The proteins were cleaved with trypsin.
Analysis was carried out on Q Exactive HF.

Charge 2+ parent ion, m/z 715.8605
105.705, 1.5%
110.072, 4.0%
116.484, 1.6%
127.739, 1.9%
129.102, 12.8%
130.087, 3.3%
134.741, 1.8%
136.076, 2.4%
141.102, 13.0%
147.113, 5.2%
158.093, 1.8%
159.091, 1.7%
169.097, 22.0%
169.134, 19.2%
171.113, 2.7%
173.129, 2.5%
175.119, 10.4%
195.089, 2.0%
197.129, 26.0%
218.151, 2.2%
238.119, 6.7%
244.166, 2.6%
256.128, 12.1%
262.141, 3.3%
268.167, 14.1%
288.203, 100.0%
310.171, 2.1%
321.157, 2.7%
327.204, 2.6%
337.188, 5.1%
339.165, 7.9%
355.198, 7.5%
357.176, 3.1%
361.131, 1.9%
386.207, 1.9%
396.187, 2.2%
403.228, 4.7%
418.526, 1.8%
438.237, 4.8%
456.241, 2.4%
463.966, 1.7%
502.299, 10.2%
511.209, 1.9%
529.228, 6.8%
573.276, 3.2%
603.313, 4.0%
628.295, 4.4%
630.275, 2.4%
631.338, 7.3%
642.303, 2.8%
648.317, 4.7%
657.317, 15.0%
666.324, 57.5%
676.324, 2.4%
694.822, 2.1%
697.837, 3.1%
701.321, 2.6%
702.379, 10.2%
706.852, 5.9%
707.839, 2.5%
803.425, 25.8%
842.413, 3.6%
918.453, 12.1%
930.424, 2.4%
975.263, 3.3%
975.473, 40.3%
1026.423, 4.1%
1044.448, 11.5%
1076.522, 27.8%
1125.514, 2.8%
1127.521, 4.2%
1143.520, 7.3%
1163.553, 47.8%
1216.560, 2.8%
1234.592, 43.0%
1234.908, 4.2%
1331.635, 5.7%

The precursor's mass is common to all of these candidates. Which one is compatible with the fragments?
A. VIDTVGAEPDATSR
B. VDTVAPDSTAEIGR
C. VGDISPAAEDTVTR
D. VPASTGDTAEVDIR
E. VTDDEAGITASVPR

Answer: D, VPASTGDTAEVDIR.

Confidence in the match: 99%
Identified fragments: y1 = 175.12, y2 = 288.20, y3 = 403.23, y4 = 502.30, y5 = 631.34, y6 = 702.38, y7 = 803.43, y8 = 918.45, y9 = 975.47, y10 = 1076.52, y11 = 1163.55, y12 = 1234.59, y13 = 1331.64, y13++ = 666.32, b2 = 197.13, b3 = 268.17, b4 = 355.20, b5 = 456.24, b7 = 628.30, b12 = 1143.52, y1-NH3 = 158.09, y3-NH3 = 386.21, y11-H2O++ = 573.28, y13-H2O++ = 657.32, b4-H2O = 337.19, b5-H2O = 438.24, b12-H2O = 1125.51, a2 = 169.13, a4 = 327.20, precursor-H2O++ = 706.85, int. PA-CO = 141.10, int. PA = 169.10, int. PAS-H2O = 238.12, int. PAS = 256.13, int. PAST = 357.18, int. PASTGD = 529.23